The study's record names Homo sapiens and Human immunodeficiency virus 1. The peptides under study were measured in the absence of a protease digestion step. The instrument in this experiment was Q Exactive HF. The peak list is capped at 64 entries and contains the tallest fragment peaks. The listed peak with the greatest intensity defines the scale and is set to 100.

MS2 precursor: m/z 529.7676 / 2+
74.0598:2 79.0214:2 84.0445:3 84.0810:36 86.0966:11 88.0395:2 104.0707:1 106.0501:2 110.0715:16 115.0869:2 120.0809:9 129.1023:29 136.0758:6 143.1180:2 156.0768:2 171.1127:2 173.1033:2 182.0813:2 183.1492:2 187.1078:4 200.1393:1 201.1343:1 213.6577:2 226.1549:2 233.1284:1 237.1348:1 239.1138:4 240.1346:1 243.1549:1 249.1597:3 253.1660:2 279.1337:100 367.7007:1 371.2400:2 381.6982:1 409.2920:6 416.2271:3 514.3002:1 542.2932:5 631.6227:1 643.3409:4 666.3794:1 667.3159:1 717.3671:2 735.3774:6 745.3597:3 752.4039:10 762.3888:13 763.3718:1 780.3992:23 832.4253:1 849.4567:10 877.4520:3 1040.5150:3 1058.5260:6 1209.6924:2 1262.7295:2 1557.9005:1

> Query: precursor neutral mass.
It is 1057.521 Da, since (m/z − 1.00728) × 2 gives that value.

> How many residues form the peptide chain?
Number of residues: 9.

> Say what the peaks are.
182.0813 [y1 +Y]; 279.1337 [y2 +P]; 239.1138 [b2 +HT]; 667.3159 [b6]; 780.3992 [b7 +L]; 877.4520 [b8 +P]; 762.3888 [b7-H2O]; 763.3718 [b7-NH3]; 381.6982 [b7-H2O 2+]; 752.4039 [a7]; 849.4567 [a8]; 1058.5260 [parent]; 143.1180 [int(GL-CO)]; 171.1127 [int(GL)]; 74.0598 [Imm-T]; 84.0445 [Imm-E-H2O]; 84.0810 [Imm-K-NH3]; 86.0966 [Imm-L/I]; 110.0715 [Imm-H]; 136.0758 [Imm-Y]

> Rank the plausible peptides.
HTKENGLPY
Estimated confidence: secure
Could also be: none

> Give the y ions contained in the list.
y1 and y2.

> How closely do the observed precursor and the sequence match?
The calculated value is m/z 529.7669, and the resulting error is +1.3 ppm.